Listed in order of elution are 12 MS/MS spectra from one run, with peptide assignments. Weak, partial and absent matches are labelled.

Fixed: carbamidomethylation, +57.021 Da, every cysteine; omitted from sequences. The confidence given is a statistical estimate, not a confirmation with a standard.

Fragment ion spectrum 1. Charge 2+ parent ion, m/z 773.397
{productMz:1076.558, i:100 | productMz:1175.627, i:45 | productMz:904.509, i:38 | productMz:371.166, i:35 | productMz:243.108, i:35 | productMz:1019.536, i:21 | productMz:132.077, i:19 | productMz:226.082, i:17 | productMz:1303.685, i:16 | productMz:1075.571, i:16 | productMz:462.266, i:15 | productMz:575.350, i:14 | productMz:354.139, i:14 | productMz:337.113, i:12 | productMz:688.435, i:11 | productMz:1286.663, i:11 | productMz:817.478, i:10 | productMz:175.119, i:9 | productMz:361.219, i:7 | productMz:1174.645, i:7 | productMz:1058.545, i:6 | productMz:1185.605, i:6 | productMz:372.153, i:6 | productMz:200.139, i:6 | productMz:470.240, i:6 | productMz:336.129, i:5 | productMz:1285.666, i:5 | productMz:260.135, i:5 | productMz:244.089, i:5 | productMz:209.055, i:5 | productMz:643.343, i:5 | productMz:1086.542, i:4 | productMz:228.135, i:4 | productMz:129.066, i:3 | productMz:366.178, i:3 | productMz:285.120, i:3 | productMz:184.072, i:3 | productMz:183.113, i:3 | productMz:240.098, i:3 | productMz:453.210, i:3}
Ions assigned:
175.119	y(1) +R
361.219	y(3) +SV
462.266	y(4) +T
575.350	y(5) +I
688.435	y(6) +I
817.478	y(7) +E
904.509	y(8) +S
1019.536	y(9) +N(+0.98)
1076.558	y(10) +G
1175.627	y(11) +V
1303.685	y(12) +Q
243.108	b(2) +NQ
371.166	b(3) +Q
470.240	b(4) +V
1058.545	y(10)-H2O
1285.666	y(12)-H2O
1286.663	y(12)-NH3
643.343	y(12)-H2O 2+
226.082	b(2)-NH3
354.139	b(3)-NH3
453.210	b(4)-NH3
200.139	internal QV-CO
228.135	internal QV
Suggested sequence: NQQVGN(+0.98)SEIITSVR
Probability: 99%
Modified residues: deamidation on N6
Elemental formula: C63H108N20O25
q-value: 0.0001
Observed mass: 1544.779 Da

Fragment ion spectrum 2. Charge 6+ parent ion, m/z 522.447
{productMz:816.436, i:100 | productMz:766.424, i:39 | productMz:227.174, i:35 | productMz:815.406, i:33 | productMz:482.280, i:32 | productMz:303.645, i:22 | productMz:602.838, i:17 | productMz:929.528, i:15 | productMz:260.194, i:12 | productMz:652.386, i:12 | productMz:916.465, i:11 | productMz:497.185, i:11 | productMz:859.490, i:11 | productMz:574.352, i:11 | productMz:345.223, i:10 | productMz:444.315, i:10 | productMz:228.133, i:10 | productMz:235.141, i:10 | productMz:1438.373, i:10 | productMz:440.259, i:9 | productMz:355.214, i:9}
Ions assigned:
345.223	y(3) +AVR
482.280	y(4) +H
652.386	y(6) +GI
766.424	y(7) +N
440.259	y(8) 2+ +I
602.838	y(11) 2+ +PDL
Suggested sequence: TN(+0.98)GDGYKGLIHQPNTSKLPDLINGIHAVR
Probability: 45%
Other possibilities: TNGDGYKGLIHQPNTSKLPDLINGIHAVR isolated at M+1 10%; TNGDGYKGLIHQPN(+0.98)TSKLPDLINGIHAVR 5%; anything else 40%
The 1 Da shift has two readings: isotope or deamidation.
Observed mass: 3128.638 Da

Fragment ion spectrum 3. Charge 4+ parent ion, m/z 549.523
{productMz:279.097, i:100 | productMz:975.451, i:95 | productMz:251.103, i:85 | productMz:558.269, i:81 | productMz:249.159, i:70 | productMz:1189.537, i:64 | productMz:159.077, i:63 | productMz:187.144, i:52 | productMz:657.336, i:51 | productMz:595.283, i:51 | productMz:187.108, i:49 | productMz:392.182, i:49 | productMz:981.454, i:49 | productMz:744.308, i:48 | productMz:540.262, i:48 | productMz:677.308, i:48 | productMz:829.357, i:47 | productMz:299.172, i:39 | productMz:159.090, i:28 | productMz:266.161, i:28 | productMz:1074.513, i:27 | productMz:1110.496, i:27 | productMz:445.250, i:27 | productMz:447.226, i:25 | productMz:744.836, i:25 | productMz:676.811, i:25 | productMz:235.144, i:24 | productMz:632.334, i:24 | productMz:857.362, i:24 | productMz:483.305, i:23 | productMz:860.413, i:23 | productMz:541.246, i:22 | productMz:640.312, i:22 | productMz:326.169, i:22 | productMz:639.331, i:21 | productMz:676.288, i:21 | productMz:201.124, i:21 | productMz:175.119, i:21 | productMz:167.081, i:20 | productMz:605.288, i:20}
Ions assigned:
483.305	y(4)
860.413	y(7) +DFD
975.451	y(8) +D
1074.513	y(9) +V
1189.537	y(10) +D
595.283	y(10) 2+
676.811	y(11) 2+ +Y
558.269	b(5)
657.336	b(6) +V
266.161	y(2)-H2O
540.262	b(5)-H2O
541.246	b(5)-NH3
639.331	b(6)-H2O
640.312	b(6)-NH3
299.172	internal LGQ
392.182	internal LYD
677.308	y(11) 2+ isotope
Suggested sequence: QMLGQVALYDVDDFDKAHK isolated at M+2
Probability: 90%
Modified residues: none
Elemental formula: C97H149N25O31S
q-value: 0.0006
Observed mass: 2194.063 Da (M+2 peak)

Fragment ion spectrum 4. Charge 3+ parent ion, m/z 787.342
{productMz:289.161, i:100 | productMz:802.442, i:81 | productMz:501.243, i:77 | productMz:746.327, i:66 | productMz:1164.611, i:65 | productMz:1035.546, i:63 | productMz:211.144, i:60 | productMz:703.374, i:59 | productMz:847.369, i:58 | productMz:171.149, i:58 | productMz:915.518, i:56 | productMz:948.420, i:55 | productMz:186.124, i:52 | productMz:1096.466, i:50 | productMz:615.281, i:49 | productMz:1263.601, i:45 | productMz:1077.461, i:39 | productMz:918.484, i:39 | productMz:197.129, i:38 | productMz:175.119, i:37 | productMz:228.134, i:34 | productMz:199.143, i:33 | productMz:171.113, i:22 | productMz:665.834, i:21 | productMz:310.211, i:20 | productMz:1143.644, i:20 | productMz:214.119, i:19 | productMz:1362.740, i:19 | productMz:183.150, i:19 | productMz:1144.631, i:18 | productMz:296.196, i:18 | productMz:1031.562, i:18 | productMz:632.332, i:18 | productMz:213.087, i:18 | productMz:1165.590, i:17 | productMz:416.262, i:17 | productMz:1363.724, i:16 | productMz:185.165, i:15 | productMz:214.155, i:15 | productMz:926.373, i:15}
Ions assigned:
175.119	y(1) +R
289.161	y(2) +N
501.243	y(4) +PD
615.281	y(5) +N
746.327	y(6) +M
847.369	y(7) +T
948.420	y(8) +T
1077.461	y(9) +E
171.113	b(2) +GL
228.134	b(3) +G
1096.466	b(10)
Suggested sequence: GLGEMDDHQLWETTMNPDNR isolated at M+1
Probability: 99%
Modified residues: none
Elemental formula: C97H147N29O36S2
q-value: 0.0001
Observed mass: 2359.004 Da (M+1 peak)

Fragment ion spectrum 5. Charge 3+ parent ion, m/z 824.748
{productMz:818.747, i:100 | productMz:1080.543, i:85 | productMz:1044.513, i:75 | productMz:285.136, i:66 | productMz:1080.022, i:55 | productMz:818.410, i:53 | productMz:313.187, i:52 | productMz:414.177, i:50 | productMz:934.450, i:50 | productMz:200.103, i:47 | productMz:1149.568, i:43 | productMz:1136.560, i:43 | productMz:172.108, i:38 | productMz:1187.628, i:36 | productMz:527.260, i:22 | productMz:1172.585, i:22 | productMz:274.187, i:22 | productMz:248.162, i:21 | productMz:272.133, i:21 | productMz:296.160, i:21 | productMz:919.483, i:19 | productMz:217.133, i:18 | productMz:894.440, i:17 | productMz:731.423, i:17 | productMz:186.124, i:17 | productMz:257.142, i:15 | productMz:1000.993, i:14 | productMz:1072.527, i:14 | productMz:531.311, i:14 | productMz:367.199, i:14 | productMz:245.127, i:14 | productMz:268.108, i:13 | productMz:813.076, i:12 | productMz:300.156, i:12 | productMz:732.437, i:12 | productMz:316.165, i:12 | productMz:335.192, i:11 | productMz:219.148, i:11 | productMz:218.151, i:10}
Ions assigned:
218.151	y(2) +AK
531.311	y(5) +AEI
731.423	y(7) +TV
919.483	y(9) +GM
1149.568	y(11) +TE
285.136	b(2) +FH
414.177	b(3) +E
527.260	b(4) +L
257.142	a(2)
300.156	internal VAE
Suggested sequence: FHELPKEFEYTEGMTVAEIAK isolated at M+3
Probability: 90%
Modified residues: none
Elemental formula: C113H169N25O35S
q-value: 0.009
Observed mass: 2471.222 Da (M+3 peak)

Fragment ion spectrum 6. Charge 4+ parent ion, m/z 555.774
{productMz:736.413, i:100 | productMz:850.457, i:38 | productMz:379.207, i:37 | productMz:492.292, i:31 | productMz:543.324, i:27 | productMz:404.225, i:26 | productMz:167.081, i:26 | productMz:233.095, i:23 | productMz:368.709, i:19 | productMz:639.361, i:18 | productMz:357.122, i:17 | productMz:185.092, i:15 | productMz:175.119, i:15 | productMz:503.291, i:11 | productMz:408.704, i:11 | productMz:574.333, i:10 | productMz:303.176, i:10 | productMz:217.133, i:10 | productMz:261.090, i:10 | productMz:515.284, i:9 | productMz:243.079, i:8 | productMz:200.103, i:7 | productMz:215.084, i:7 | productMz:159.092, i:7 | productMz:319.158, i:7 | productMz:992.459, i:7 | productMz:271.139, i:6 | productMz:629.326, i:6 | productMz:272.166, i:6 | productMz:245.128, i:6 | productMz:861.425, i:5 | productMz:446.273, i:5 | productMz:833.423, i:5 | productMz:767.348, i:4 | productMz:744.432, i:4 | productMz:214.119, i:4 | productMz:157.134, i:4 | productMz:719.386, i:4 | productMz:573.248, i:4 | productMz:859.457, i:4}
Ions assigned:
175.119	y(1) +R
303.176	y(3) +GA
404.225	y(4) +T
503.291	y(5) +V
574.333	y(6) +A
744.432	y(8) +GI
629.326	y(12) 2+
767.348	b(13) 2+
159.092	immonium W
Suggested sequence: N(+0.98)SKGEWFLFDHNGIAVTGAR
Probability: 40%
Other possibilities: NSKGEWFLFDHN(+0.98)GIAVTGAR 30%; anything else 30%
The peaks do not settle the modification site.
Observed mass: 2219.067 Da

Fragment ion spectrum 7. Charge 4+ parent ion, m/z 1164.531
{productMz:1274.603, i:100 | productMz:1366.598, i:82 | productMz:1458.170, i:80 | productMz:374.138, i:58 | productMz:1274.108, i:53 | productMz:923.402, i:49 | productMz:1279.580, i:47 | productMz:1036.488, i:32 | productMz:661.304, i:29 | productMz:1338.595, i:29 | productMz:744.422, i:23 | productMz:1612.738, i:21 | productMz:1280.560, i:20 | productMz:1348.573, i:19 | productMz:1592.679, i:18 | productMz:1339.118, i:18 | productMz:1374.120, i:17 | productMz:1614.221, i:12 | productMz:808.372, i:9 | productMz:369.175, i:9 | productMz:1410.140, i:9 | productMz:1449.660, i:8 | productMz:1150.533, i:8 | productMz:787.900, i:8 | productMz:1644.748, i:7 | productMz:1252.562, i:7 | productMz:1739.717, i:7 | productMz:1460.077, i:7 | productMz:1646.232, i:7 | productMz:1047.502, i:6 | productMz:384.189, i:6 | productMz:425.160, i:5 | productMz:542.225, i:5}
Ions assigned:
744.422	y(5)
787.900	y(13) 2+
1274.108	y(22) 2+
1374.120	y(24) 2+ +AE
1458.170	y(26) 2+ +PA
1644.748	y(29) 2+ +PEM(+15.99)
661.304	b(5)
808.372	b(6) +F
923.402	b(7) +D
1036.488	b(8) +L
1150.533	b(9) +N
1279.580	b(10) +E
1366.598	b(11) +S
1592.679	b(13) +PE
1739.717	b(14) +M(+15.99)
1449.660	y(26)-NH3 2+
1348.573	b(11)-H2O
1338.595	a(11)
369.175	internal PAAE
374.138	internal PEM(+15.99)
542.225	internal PEM(+15.99)PA
1274.603	y(22) 2+ isotope
Suggested sequence: RQNFDFDLNESPEM(+15.99)PAAEPQQTQSSSEPQQSAFGDWNLRR isolated at M+1
Probability: 75%
Other possibilities: RQNFDFDLNESPEMPSAEPQQTQSSSEPQQSAFGDWNLRR isolated at M+1 10%
Different peptides fit this precursor.
Observed mass: 4654.095 Da (M+1 peak)

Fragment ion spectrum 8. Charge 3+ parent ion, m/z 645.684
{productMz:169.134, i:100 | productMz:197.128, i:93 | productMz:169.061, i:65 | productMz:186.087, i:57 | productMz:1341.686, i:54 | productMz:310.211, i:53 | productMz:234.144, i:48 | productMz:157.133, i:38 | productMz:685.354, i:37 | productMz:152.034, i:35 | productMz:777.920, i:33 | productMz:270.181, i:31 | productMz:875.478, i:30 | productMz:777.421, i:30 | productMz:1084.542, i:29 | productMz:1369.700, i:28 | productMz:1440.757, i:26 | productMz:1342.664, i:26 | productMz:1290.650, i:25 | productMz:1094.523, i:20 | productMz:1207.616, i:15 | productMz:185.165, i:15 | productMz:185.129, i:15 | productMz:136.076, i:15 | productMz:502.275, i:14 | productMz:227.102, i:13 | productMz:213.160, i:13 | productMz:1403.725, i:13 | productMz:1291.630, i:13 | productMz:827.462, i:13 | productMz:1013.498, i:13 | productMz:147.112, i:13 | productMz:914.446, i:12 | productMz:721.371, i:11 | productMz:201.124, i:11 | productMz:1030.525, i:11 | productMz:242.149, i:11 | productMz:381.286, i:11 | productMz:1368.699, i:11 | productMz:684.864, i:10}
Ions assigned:
147.112	y(1) +K
234.144	y(2) +S
914.446	y(8)
1013.498	y(9) +V
1084.542	y(10) +A
1341.686	y(13) +GTV
1440.757	y(14) +V
777.421	y(15) 2+ +L
875.478	y(17) 2+ +PV
186.087	b(2) +GQ
169.061	b(2)-NH3
270.181	internal LVG
310.211	internal PVL
777.920	y(15) 2+ isotope
Suggested sequence: GQPVLVGTVAVETSDLISK and a sodium ion in place of a proton (+21.982 Da), position not fixed by the fragments
Probability: 90%
Observed mass: 1934.030 Da

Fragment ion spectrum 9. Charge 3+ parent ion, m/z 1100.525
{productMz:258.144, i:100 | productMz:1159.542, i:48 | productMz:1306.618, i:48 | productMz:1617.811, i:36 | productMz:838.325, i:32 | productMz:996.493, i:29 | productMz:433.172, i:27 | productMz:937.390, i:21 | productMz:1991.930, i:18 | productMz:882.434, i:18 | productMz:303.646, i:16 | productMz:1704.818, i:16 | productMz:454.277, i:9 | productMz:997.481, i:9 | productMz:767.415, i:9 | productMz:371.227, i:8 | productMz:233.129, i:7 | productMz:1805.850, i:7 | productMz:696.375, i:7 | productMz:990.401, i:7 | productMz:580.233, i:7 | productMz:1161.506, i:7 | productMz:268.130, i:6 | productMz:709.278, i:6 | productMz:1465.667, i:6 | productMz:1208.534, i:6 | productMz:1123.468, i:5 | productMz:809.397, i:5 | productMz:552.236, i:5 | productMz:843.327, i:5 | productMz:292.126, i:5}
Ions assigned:
454.277	y(4)
696.375	y(6) +NQ
767.415	y(7) +A
882.434	y(8) +D
996.493	y(9) +N
1159.542	y(10) +Y
1306.618	y(11) +F
1617.811	y(14) +PTL
809.397	y(14) 2+
1704.818	y(15) +S
1805.850	y(16) +T
1991.930	y(18) +GE
258.144	b(3) +SGL
371.227	b(4) +L
1208.534	b(11)
433.172	internal PYGD
580.233	internal PYGDF
709.278	internal PYGDFE
Suggested sequence: SGLLPYGDFEEVGETSPTLFYNDANQHVAK isolated at M+1
Probability: 90%
Modified residues: none
Elemental formula: C148H216N36O50
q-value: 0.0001
Observed mass: 3298.553 Da (M+1 peak)

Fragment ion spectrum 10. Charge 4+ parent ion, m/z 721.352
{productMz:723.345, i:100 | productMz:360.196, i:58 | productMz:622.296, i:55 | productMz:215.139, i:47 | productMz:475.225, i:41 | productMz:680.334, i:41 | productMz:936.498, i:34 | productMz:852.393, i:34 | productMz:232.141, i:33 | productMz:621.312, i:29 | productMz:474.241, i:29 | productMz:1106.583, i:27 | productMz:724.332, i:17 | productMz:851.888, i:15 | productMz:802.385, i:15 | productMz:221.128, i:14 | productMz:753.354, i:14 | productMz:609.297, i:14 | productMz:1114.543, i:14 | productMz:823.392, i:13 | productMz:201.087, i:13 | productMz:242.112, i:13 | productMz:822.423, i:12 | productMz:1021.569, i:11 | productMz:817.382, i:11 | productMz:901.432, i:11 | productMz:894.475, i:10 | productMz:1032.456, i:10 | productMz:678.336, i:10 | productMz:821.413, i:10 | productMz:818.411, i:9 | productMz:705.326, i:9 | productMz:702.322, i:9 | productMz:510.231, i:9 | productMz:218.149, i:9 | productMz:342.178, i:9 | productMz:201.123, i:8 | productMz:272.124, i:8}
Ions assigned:
360.196	y(3) +GQR
475.225	y(4) +N(+0.98)
622.296	y(5) +F
723.345	y(6) +T
822.423	y(7) +V
702.322	b(6)
851.888	b(15) 2+
901.432	b(16) 2+ +V
705.326	y(6)-H2O
821.413	y(16)-NH3 2+
342.178	internal NGVA
Suggested sequence: NSKGEWFLFDHNGVAVTGTVTFN(+0.98)GQR
Probability: 85%
Other possibilities: anything else 15%
Modified residues: deamidation on N23
Elemental formula: C129H188N36O40
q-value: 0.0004
Observed mass: 2881.379 Da

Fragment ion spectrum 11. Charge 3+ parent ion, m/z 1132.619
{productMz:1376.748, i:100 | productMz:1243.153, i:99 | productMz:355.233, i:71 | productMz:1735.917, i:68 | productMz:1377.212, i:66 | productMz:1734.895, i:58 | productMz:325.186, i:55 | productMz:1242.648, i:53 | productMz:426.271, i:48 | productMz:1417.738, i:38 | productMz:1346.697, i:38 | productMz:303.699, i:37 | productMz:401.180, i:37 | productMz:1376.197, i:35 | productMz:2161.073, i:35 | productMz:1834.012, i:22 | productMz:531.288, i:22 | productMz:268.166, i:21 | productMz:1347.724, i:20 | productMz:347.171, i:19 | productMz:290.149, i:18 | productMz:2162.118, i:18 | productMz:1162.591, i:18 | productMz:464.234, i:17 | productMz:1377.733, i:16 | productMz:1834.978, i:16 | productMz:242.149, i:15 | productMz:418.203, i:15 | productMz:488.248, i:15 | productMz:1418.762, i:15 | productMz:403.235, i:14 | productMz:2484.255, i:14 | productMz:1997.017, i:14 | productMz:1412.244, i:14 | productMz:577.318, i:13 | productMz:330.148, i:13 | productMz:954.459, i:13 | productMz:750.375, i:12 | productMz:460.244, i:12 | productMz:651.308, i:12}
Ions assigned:
464.234	y(4)
577.318	y(5) +L
1346.697	y(12)
1417.738	y(13) +A
1734.895	y(16) +GFL
1834.012	y(17) +V
2484.255	y(22)
1242.648	y(22) 2+
355.233	b(3) +LIQ
426.271	b(4) +A
242.149	internal LAG
268.166	internal PGI
290.149	internal AFA
325.186	internal PQV
347.171	internal QAF
488.248	internal PQVY
651.308	internal PQVYY
750.375	internal PQVYYV
1243.153	y(22) 2+ isotope
Suggested sequence: LIQAFAPGIPQVYYVGFLAGKNDLELLESTK isolated at M+1
Probability: 85%
Other possibilities: anything else 15%
Modified residues: none
Elemental formula: C160H248N36O45
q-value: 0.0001
Observed mass: 3394.835 Da (M+1 peak)

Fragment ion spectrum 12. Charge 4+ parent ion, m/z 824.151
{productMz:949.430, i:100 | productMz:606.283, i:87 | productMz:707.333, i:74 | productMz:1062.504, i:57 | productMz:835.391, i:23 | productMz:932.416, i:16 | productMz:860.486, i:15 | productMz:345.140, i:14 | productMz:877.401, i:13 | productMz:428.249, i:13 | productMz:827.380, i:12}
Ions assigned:
606.283	y(6)
707.333	y(7) +T
835.391	y(8) +Q
949.430	y(9) +N
1062.504	y(10) +L
932.416	y(9)-NH3
345.140	internal SEQ
Suggested sequence: GTSPIAFQQYFSSEQLADFLLNQTGSTADR isolated at M+1
Probability: 60%
Other possibilities: anything else 40%
Observed mass: 3292.575 Da (M+1 peak)

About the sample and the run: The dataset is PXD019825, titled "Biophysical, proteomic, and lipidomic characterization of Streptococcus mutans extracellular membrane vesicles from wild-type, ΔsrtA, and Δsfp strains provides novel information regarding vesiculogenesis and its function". Sampled organism(s): Streptococcus mutans serotype C. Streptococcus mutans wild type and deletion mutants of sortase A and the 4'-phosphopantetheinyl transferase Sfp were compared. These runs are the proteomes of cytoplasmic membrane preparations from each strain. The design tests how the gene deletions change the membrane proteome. Conditions of this sample: material: cytoplasmic membrane; medium: Terleckyj defined medium; genotype: srtA deletion. The proteins had been digested by trypsin. The mass spectrometer used for acquisition was Q Exactive HF.